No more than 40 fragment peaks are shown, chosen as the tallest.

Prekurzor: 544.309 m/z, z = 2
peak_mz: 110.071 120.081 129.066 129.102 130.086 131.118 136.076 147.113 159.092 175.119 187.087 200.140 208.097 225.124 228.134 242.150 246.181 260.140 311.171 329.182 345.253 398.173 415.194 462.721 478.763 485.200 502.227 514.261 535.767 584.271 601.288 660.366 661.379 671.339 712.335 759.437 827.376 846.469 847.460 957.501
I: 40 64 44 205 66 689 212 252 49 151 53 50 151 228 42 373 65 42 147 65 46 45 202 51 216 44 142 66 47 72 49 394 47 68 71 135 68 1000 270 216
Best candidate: LQSVSNNVVK - secure
PTMs: none | Calculated monoisotopic mass: 1086.6033 Da | Explained intensity: 58% | From protein: Beta-fructofuranosidase (A0A3Q7IMP2) | Protein's organism: Solanum lycopersicum | Neutral mass: 1086.603 Da
Identified fragments: y1-H2O+ (129.102), y1-NH3+ (130.086), y1+ (147.113), b2-NH3+ (225.124), b2+ (242.150), y2+ (246.181), b3-H2O+ (311.171), b3+ (329.182), y3+ (345.253), internal-VSNN (415.194), y9-H2O++ (478.763), y6+ (660.366), y7+ (759.437), y8+ (846.469), y9-NH3+ (957.501)

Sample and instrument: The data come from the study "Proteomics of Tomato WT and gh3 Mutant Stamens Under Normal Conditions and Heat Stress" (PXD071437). This one is from Solanum lycopersicum. Conditions of this sample: strain: Micro-Tom; material: stamens from 10 mm floral buds. Enzyme: trypsin. Spectra from Q Exactive.